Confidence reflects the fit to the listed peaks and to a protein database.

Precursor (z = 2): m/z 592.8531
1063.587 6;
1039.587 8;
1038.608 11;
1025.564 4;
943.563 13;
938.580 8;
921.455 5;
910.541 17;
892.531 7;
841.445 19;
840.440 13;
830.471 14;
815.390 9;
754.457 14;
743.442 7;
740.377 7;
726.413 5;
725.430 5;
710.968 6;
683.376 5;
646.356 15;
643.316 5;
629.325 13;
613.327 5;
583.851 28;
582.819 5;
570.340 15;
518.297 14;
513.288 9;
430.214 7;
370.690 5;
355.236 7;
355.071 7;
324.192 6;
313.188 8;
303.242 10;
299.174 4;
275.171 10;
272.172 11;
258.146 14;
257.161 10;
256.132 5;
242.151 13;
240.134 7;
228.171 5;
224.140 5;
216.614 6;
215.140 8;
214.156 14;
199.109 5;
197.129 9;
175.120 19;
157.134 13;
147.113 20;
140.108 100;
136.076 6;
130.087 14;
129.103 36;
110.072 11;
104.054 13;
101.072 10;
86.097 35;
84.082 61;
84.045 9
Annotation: 147.113 is y1, 275.171 is y2, 518.297 is y5, 646.356 is y6, 830.471 is y7, 943.563 is y8, 242.151 is b2, 355.236 is b3, 910.541 is b8, 1038.608 is b9, 129.103 is y1-H2O, 130.087 is y1-NH3, 257.161 is y2-H2O, 258.146 is y2-NH3, 629.325 is y6-NH3, 224.140 is b2-H2O, 892.531 is b8-H2O, 101.072 is a1, 214.156 is a2, 583.851 is precursor-H2O(2+), 84.045 is Imm-Q-NH3, 84.082 is Imm-K-NH3, 86.097 is Imm-L/I
Peptide call: QLLK[+56.0262]QGSVQK (0.90)
Mods: propionylation on K4 | Mass error: -0.7 ppm | Share of listed intensity explained: 48% | Precursor neutral mass: 1183.692 Da | Stretches of unproven order: Q1-L2, G6-V8

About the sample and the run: The sample under study is from Homo sapiens. Sample details: strain: U2OS; material: cells (histone gel bands from total extract). Protease: trypsin. Mass spectrometer Q Exactive HF, fragmentation HCD.